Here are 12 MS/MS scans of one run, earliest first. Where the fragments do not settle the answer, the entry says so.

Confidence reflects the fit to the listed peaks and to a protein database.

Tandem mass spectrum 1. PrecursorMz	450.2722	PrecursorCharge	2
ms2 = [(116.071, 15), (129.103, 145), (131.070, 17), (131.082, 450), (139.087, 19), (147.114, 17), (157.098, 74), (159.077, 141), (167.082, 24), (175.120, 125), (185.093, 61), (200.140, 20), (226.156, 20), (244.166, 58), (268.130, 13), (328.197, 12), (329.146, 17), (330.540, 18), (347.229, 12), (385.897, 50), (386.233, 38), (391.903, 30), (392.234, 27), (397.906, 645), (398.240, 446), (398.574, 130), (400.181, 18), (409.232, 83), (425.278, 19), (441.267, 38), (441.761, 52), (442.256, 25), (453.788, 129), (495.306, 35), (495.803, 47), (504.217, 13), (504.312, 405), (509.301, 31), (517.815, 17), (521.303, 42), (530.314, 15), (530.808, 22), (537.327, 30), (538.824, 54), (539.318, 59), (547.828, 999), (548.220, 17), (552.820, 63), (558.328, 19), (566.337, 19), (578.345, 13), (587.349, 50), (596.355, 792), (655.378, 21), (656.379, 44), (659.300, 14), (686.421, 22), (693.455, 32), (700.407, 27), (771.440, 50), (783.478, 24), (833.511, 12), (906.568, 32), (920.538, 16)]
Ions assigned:
| m/z | ion |
|---|---|
| 147.114 | y1+ +K |
| 244.166 | y2+ +P |
| 700.407 | y6+ |
| 771.440 | y7+ +A |
| 200.140 | b2+ +KA |
| 656.379 | b6+ |
| 129.103 | y1-H2O+ |
| 226.156 | y2-H2O+ |
| 441.267 | prec-H2O++ |
| 441.761 | prec-NH3++ |
Sequence: KAEQAKPK
Posterior probability: 25%
Neutral mass: 898.530 Da

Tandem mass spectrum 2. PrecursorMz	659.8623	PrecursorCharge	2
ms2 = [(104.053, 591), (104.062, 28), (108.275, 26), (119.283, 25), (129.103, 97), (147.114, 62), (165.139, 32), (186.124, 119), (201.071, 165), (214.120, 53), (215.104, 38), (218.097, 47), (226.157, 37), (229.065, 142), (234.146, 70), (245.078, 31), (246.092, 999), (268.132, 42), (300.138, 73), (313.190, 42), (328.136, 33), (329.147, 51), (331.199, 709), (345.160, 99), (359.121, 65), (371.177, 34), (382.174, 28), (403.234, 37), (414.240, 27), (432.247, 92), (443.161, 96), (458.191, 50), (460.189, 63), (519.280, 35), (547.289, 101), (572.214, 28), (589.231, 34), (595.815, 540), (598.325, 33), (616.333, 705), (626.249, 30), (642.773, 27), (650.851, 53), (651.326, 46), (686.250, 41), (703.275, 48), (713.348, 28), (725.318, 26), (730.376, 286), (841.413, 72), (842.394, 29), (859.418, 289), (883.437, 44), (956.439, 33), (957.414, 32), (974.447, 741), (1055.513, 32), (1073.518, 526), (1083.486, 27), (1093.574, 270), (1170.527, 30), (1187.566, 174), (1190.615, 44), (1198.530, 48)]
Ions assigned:
| m/z | ion |
|---|---|
| 403.234 | y3+ +RLD |
| 883.437 | y7+ |
| 1093.574 | y9+ +PI |
| 547.289 | y9++ |
| 1190.615 | y10+ +P |
| 595.815 | y10++ |
| 226.157 | b2+ +KP |
| 650.851 | prec-H2O++ |
Sequence: KPPIVEHDRLD
Posterior probability: 30%
Neutral mass: 1317.710 Da

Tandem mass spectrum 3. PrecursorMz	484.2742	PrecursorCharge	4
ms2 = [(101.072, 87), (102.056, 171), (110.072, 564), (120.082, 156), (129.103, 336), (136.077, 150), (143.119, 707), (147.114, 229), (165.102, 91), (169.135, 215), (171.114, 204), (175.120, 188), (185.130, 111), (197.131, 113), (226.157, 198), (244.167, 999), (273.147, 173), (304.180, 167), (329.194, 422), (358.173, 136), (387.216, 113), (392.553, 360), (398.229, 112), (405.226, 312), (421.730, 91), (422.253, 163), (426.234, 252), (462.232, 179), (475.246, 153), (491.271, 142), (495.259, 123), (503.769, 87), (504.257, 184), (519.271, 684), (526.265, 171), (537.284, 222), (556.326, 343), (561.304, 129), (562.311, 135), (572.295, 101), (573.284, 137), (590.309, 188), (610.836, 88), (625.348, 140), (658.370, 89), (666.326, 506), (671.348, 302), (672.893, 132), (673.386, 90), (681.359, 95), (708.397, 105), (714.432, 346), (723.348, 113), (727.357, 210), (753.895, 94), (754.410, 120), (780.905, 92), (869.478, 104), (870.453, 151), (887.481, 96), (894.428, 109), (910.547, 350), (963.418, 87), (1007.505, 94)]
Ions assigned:
| m/z | ion |
|---|---|
| 147.114 | y1+ +K |
| 244.167 | y2+ +P |
| 714.432 | y7+ |
| 910.547 | y9+ +PV |
| 672.893 | y13++ |
| 708.397 | y14++ +A |
| 304.180 | b2+ +RF |
| 405.226 | b3+ +T |
| 519.271 | b4+ +N |
| 590.309 | b5+ +A |
| 887.481 | b8+ +LT[Dehydrated]T |
| 561.304 | b10++ +HP |
| 610.836 | b11++ +V |
| 753.895 | b14++ +TGQ |
| 129.103 | y1-H2O+ |
| 226.157 | y2-H2O+ |
| 387.216 | b3-H2O+ |
| 572.295 | b5-H2O+ |
| 573.284 | b5-NH3+ |
| 869.478 | b8-H2O+ |
| 870.453 | b8-NH3+ |
| 1007.505 | b9-NH3+ |
| 503.769 | b9-H2O++ |
| 504.257 | b9-NH3++ |
| 681.359 | b13-NH3++ |
| 780.905 | b15-NH3++ |
| 562.311 | a5+ |
| 169.135 | internal LT[Dehydrated]-CO |
| 185.130 | internal AL |
| 197.131 | internal LT[Dehydrated] |
| 358.173 | internal TGQA |
| 101.072 | Imm-Q |
| 110.072 | Imm-H |
| 120.082 | Imm-F |
Sequence: RFTNALT[Dehydrated]THPVTGQALPK
Posterior probability: 45%
Alternative assignments: RFTNALTT[Dehydrated]HPVTGQALPK, 45%
Neutral mass: 1933.068 Da

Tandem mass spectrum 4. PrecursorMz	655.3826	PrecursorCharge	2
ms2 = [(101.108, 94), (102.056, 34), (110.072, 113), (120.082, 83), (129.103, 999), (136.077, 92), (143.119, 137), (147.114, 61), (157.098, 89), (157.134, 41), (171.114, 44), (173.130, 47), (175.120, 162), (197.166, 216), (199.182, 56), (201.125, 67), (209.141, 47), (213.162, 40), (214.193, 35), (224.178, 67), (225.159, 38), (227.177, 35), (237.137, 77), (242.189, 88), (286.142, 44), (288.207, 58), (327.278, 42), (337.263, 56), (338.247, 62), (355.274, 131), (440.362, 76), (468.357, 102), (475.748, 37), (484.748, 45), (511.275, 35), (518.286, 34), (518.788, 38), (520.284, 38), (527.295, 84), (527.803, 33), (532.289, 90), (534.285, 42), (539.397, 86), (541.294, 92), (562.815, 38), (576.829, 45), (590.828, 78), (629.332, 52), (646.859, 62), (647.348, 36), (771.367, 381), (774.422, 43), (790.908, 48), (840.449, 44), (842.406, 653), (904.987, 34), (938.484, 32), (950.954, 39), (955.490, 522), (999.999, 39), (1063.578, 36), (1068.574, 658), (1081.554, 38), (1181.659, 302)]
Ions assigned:
| m/z | ion |
|---|---|
| 175.120 | y1+ +R |
| 288.207 | y2+ +L |
| 771.367 | y7+ |
| 842.406 | y8+ +A |
| 955.490 | y9+ +L |
| 1068.574 | y10+ +L |
| 1181.659 | y11+ +L |
| 242.189 | b2+ +KL |
| 355.274 | b3+ +L |
| 468.357 | b4+ +L |
| 539.397 | b5+ +A |
| 224.178 | b2-H2O+ |
| 225.159 | b2-NH3+ |
| 337.263 | b3-H2O+ |
| 338.247 | b3-NH3+ |
| 101.108 | a1+ |
| 214.193 | a2+ |
| 327.278 | a3+ |
| 440.362 | a4+ |
| 199.182 | internal LL-CO |
| 227.177 | internal LL |
| 102.056 | Imm-E |
Sequence: KLLLAGD[Dehydrated]EEALR
Posterior probability: 50%
Alternative assignments: KLLLAGDE[Dehydrated]EALR, 20%; KLLLAGDEE[Dehydrated]ALR, 20%
Neutral mass: 1308.751 Da

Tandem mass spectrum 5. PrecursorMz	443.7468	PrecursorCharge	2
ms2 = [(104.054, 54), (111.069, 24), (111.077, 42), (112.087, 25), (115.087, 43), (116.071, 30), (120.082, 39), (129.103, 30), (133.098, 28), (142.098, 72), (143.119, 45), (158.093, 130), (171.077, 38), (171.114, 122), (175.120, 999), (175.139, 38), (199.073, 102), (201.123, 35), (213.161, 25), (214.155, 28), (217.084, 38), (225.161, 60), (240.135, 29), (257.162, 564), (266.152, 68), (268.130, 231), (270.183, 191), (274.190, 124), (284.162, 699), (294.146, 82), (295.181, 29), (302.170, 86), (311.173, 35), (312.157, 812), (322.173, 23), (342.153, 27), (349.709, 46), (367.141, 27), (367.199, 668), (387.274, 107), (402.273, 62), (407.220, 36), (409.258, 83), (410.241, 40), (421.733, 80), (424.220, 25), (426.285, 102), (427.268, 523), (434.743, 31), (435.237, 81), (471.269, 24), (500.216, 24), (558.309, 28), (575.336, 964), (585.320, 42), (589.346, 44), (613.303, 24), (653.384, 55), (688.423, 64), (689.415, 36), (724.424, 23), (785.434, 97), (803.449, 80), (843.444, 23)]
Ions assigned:
| m/z | ion |
|---|---|
| 175.120 | y1+ +R |
| 274.190 | y2+ +V |
| 387.274 | y3+ +L |
| 575.336 | y5+ +MG |
| 688.423 | y6+ +L |
| 803.449 | y7+ +D |
| 199.073 | b2+ +T[Dehydrated]D |
| 312.157 | b3+ +L |
| 500.216 | b5+ +MG |
| 613.303 | b6+ +L |
| 158.093 | y1-NH3+ |
| 257.162 | y2-NH3+ |
| 426.285 | y4-H2O+ |
| 427.268 | y4-NH3+ |
| 558.309 | y5-NH3+ |
| 785.434 | y7-H2O+ |
| 294.146 | b3-H2O+ |
| 171.077 | a2+ |
| 284.162 | a3+ |
| 434.743 | prec-H2O++ |
| 435.237 | prec-NH3++ |
| 143.119 | internal GL-CO |
| 171.114 | internal GL |
| 213.161 | internal LV |
| 270.183 | internal GLV |
| 104.054 | Imm-M |
| 112.087 | Imm-R-NH3 |
Sequence: T[Dehydrated]DLMGLVR
Posterior probability: 75%
Alternative assignments: TD[Dehydrated]LMGLVR, 15%
Neutral mass: 885.479 Da

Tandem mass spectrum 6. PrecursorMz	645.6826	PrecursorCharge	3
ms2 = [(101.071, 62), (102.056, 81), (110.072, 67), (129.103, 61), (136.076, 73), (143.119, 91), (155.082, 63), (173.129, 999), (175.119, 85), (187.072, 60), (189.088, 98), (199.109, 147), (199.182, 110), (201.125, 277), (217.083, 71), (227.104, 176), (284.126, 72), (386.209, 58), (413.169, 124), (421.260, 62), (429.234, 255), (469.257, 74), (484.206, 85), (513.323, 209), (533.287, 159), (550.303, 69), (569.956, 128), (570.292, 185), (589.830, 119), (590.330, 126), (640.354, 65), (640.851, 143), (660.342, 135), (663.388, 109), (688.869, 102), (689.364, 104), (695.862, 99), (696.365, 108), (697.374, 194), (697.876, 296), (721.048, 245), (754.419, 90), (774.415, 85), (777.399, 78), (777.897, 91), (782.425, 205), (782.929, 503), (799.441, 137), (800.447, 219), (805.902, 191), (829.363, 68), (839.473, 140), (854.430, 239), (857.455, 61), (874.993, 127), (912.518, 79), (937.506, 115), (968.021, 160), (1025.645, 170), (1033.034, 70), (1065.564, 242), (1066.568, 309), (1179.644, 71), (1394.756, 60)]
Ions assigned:
| m/z | ion |
|---|---|
| 175.119 | y1+ +R |
| 857.455 | y7+ |
| 429.234 | y7++ |
| 660.342 | y11++ |
| 695.862 | y12++ +A |
| 777.399 | y13++ +Y |
| 805.902 | y14++ +G |
| 854.430 | y15++ +P |
| 569.956 | y15+++ |
| 199.182 | a2+ |
| 102.056 | Imm-E |
| 136.076 | Imm-Y |
| 570.292 | y15+++ 13C |
| 696.365 | y12++ 13C |
| 777.897 | y13++ 13C |
Sequence: LLPGYAALYDPSRVENR as its M+1 isotope
Posterior probability: 90%
Elemental formula: C87H136N24O26
Calculated monoisotopic mass: 1933.0058 Da
Neutral mass: 1934.026 Da (M+1 peak)
Residues whose order the peaks leave open: A7-D10, P11-N16

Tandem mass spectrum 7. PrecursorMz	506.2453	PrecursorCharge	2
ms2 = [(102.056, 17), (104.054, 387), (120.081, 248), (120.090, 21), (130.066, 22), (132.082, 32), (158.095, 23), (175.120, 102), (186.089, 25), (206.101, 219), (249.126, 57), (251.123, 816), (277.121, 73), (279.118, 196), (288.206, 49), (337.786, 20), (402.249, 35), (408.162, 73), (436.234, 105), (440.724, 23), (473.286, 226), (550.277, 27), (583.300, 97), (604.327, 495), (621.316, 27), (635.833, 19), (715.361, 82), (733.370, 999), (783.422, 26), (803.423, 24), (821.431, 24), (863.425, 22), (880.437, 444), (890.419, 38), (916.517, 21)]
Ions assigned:
| m/z | ion |
|---|---|
| 175.120 | y1+ +R |
| 288.206 | y2+ +I |
| 402.249 | y3+ +N |
| 473.286 | y4+ +A |
| 604.327 | y5+ +M |
| 733.370 | y6+ +E |
| 880.437 | y7+ +F |
| 440.724 | y7++ |
| 279.118 | b2+ +MF |
| 408.162 | b3+ +E |
| 158.095 | y1-NH3+ |
| 715.361 | y6-H2O+ |
| 251.123 | a2+ |
| 186.089 | internal AN |
| 249.126 | internal FE-CO |
| 277.121 | internal FE |
| 102.056 | Imm-E |
| 104.054 | Imm-M |
| 120.081 | Imm-F |
Sequence: MFEMANIR
Posterior probability: 99%
Elemental formula: C43H70N12O12S2
Calculated monoisotopic mass: 1010.4678 Da
Neutral mass: 1010.476 Da
Specificity: one end was not made by the enzyme
Residues whose order the peaks leave open: none

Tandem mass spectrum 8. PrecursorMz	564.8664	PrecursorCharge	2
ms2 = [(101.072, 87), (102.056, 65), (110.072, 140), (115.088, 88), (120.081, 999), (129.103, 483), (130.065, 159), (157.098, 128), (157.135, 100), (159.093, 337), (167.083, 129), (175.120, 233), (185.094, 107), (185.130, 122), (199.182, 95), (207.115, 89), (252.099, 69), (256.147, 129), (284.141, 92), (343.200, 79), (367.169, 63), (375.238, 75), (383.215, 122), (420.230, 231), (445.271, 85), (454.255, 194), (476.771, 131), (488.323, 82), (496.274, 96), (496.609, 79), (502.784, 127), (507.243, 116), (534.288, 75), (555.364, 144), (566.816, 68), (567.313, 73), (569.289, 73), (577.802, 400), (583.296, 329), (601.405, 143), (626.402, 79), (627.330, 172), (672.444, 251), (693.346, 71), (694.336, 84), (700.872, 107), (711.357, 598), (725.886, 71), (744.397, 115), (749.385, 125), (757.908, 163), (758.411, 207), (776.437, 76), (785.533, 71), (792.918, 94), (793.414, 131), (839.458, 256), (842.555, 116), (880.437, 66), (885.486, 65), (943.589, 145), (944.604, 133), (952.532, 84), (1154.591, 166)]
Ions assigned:
| m/z | ion |
|---|---|
| 175.120 | y1+ +R |
| 375.238 | y3+ +LS |
| 488.323 | y4+ +L |
| 601.405 | y5+ +I |
| 672.444 | y6+ +A |
| 785.533 | y7+ +L |
| 842.555 | y8+ +G |
| 943.589 | y9+ +T |
| 185.130 | b2+ +LA |
| 343.200 | b4+ +TG |
| 157.135 | a2+ |
| 555.364 | prec-H2O++ |
Sequence: LATGLAILLSR as its M+1 isotope
Posterior probability: 99%
Elemental formula: C51H94N14O14
Calculated monoisotopic mass: 1126.7074 Da
Neutral mass: 1127.718 Da (M+1 peak)
Residues whose order the peaks leave open: L1-A2, L9-S10

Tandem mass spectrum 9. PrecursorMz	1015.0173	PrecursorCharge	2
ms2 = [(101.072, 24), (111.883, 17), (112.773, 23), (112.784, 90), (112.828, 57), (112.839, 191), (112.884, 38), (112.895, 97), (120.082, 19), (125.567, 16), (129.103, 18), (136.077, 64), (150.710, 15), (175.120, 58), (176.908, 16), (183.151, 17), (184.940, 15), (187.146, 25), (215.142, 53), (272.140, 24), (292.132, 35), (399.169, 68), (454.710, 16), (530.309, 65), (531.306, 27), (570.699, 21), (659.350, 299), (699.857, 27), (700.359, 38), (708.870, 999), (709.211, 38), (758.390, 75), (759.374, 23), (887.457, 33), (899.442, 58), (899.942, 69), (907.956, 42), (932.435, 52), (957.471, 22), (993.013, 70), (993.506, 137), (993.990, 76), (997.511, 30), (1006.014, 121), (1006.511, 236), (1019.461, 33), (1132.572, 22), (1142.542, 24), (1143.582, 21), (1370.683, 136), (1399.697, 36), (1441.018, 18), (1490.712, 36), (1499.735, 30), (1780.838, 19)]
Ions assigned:
| m/z | ion |
|---|---|
| 175.120 | y1+ +R |
| 530.309 | y4+ +LQN |
| 659.350 | y5+ +E |
| 887.457 | y7+ +LD |
| 708.870 | y11++ |
| 907.956 | y14++ +PWD |
| 215.142 | b2+ +LT |
| 1370.683 | b11+ |
| 1499.735 | b12+ +E |
| 272.140 | y2-NH3+ |
| 1399.697 | y11-NH3+ |
| 699.857 | y11-H2O++ |
| 700.359 | y11-NH3++ |
| 899.442 | y14-NH3++ |
| 187.146 | a2+ |
| 1006.014 | prec-H2O++ |
| 1006.511 | prec-NH3++ |
| 399.169 | internal PWD |
| 758.390 | internal PFRELD |
| 101.072 | Imm-Q |
| 120.082 | Imm-F |
| 899.942 | y14-NH3++ 13C |
Sequence: LTPWDPFRELDELQNR
Posterior probability: 90%
Elemental formula: C91H137N25O28
Calculated monoisotopic mass: 2028.0065 Da
Neutral mass: 2028.020 Da
Specificity: one end was not made by the enzyme
Residues whose order the peaks leave open: L1-T2, P3-D5, P6-E9, L10-D11, L13-N15

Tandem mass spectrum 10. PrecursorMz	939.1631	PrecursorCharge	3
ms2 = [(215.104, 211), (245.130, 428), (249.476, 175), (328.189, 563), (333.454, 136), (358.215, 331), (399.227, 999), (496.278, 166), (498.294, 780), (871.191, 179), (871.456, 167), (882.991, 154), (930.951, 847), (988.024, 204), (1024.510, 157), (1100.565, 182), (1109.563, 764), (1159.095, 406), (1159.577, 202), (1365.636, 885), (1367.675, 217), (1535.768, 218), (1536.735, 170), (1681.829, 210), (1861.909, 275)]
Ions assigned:
| m/z | ion |
|---|---|
| 1024.510 | y9+ |
| 1365.636 | y12+ +PDE |
| 930.951 | y17++ |
| 1109.563 | y20++ +PFL |
| 1159.095 | y21++ +V |
| 215.104 | b2+ +DV |
| 328.189 | b3+ +L |
| 399.227 | b4+ +A |
| 498.294 | b5+ +V |
| 1100.565 | y20-H2O++ |
| 245.130 | internal PF |
| 358.215 | internal PFL |
| 496.278 | internal PDLGL |
Sequence: DVLAVVPFLPDLGLPDEDSVTFKDGR as its M+1 isotope
Posterior probability: 90%
Elemental formula: C128H200N30O41
Calculated monoisotopic mass: 2813.4487 Da
Neutral mass: 2814.467 Da (M+1 peak)
Residues whose order the peaks leave open: D1-V2, P7-L9, P10-L14, P15-E17, D18-R26

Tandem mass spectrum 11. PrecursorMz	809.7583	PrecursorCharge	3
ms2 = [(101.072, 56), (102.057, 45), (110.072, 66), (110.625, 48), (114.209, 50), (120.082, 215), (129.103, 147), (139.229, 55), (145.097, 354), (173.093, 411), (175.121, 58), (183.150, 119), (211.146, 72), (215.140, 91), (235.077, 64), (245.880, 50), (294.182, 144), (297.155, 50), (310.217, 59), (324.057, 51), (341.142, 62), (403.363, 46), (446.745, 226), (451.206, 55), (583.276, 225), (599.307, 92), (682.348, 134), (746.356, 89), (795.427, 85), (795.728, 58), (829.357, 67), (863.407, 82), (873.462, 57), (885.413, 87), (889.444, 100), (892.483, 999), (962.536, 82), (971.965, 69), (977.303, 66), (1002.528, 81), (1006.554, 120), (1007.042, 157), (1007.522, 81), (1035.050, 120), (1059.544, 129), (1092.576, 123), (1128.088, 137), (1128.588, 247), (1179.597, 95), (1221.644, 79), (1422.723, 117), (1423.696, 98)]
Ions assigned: nothing assigned
Sequence: no confident match
Neutral mass: 2426.253 Da

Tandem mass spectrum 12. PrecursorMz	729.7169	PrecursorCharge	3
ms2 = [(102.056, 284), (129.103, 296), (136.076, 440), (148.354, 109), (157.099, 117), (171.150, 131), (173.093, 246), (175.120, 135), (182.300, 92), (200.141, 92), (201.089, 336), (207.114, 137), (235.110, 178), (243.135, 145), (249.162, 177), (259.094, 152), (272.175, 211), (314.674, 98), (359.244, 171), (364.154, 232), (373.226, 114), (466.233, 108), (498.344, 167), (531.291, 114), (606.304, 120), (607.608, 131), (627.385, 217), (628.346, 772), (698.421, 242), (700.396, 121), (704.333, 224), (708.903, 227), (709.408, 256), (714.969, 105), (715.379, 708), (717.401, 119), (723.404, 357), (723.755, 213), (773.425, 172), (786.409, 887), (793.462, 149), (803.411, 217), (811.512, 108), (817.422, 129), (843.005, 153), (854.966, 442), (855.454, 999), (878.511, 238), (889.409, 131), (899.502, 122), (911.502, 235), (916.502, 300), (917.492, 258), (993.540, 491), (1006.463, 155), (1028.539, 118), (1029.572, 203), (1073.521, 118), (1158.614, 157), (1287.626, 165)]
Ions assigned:
| m/z | ion |
|---|---|
| 175.120 | y1+ +R |
| 359.244 | y3+ +AL |
| 531.291 | y5+ +GD |
| 628.346 | y6+ +P |
| 314.674 | y6++ |
| 715.379 | y7+ +S |
| 786.409 | y8+ +A |
| 899.502 | y9+ +I |
| 1028.539 | y10+ +E |
| 157.099 | b2+ +VG |
| 704.333 | b7+ |
| 803.411 | b8+ +V |
| 1029.572 | b10+ +LL |
| 1158.614 | b11+ +E |
| 129.103 | a2+ |
| 102.056 | Imm-E |
Sequence: VGGDEFVVLLEEIASPGDALR as its M+1 isotope
Posterior probability: 90%
Elemental formula: C97H156N24O33
Calculated monoisotopic mass: 2185.1267 Da
Neutral mass: 2186.129 Da (M+1 peak)
Residues whose order the peaks leave open: V1-G2, G3-V7, G17-D18, A19-L20

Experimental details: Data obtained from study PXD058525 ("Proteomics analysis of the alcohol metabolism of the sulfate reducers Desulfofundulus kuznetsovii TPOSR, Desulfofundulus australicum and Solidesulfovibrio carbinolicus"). Label-free proteomics of sulfate-reducing bacteria grown on different alcohols as electron donors, with lactate as a non-alcohol control, to identify the alcohol dehydrogenases and aldehyde oxidoreductases used. Desulfofundulus kuznetsovii TPOSR was grown on methanol, ethanol, propanediols, butanol, pentanol and heptanol, with and without cobalt and vitamin B12. Desulfofundulus australicum and Solidesulfovibrio carbinolicus were grown on methanol, ethanol and lactate, in biological triplicates. Recorded for this sample: material: cells; genotype: wild type; treatment: electron donor: methanol; dose: 20 mM; medium: sulfate basal medium with cobalt and vitamin B12; time: mid-exponential phase. Digestion of the proteins employed trypsin. Mass spectrometer: Orbitrap Exploris 480. Fragmentation method: HCD.